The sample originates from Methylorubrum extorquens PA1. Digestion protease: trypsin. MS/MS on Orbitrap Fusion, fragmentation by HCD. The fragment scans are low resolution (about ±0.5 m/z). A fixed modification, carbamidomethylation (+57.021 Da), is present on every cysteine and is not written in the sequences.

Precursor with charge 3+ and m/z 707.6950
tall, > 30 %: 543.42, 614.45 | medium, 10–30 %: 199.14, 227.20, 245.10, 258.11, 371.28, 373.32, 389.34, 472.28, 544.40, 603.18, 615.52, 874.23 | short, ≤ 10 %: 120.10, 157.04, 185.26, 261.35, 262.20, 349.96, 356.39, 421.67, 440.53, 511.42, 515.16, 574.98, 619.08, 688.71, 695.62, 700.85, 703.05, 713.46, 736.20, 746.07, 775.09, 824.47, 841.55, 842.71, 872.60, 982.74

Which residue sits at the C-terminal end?
Residue: lysine (K).

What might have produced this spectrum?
{"LIEQFGYANPM[Oxidation]QVPQIEK": "99%"}

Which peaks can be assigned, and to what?
immonium F (120.10); b2 (227.20); b3 (356.39); y3-H2O (371.28); y3 (389.34); y9(2+) (543.42); y5 (614.45); y5 iso1 (615.52); y6 (713.46); y7-NH3 (824.47); y7 (841.55)

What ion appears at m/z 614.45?
m/z 614.45 is identified as y5, representing the last 5 residues (PQIEK), charge 1+.

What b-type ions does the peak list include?
b2 and b3.

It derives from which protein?
Large ribosomal subunit protein uL5 (rplE, A0A1S1P4W9), residues 25 to 42.

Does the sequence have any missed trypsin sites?
Missed cleavages: none.